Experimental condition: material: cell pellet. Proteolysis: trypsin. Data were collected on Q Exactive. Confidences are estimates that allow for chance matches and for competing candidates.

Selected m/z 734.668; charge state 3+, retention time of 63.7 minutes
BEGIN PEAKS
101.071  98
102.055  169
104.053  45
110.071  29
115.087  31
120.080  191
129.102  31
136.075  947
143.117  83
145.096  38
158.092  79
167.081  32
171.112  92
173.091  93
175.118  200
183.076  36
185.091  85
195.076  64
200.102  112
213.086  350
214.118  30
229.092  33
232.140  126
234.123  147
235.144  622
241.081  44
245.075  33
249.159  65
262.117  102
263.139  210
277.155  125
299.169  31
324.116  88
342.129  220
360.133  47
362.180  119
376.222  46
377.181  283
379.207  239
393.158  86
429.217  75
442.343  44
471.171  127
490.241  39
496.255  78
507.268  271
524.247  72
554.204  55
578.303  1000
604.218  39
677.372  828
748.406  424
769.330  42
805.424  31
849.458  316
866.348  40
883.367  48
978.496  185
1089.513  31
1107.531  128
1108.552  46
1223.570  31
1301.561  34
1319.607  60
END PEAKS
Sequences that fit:
1. YVNFMNNPDEETAVAQFGR (very strong, 99%)
Mods: none
Backbone bonds with an ion: 15 of 18
From protein: Glycosyl hydrolase family 13 catalytic domain-containing protein (HMPREF9195_02376, A0AA87NNQ5)
Order taken from the database: Y1-V2, M5-N6, P8-D9
Peak labels:
175.118  y1
232.140  y2
379.207  y3
507.268  y4
578.303  y5
677.372  y6
748.406  y7
849.458  y8
978.496  y9
1107.531  y10
1319.607  y12
263.139  b2
377.181  b3
524.247  b4
769.330  b6
883.367  b7
158.092  y1-NH3
362.180  y3-NH3
490.241  y4-NH3
866.348  b7-NH3
235.144  a2
496.255  a4
143.117  AV-CO internal
145.096  TA-CO internal
171.112  AV internal
173.091  TA internal
185.091  PD-CO internal
200.102  AQ internal
213.086  PD internal
214.118  VN internal
229.092  NN internal
234.123  NF-CO internal
245.075  DE internal
262.117  NF internal
299.169  VAQ internal
324.116  PDE-H2O internal
342.129  PDE internal
360.133  MNN internal
393.158  NFM internal
471.171  PDEE internal
101.071  immonium Q
102.055  immonium E
104.053  immonium M
120.080  immonium F
136.075  immonium Y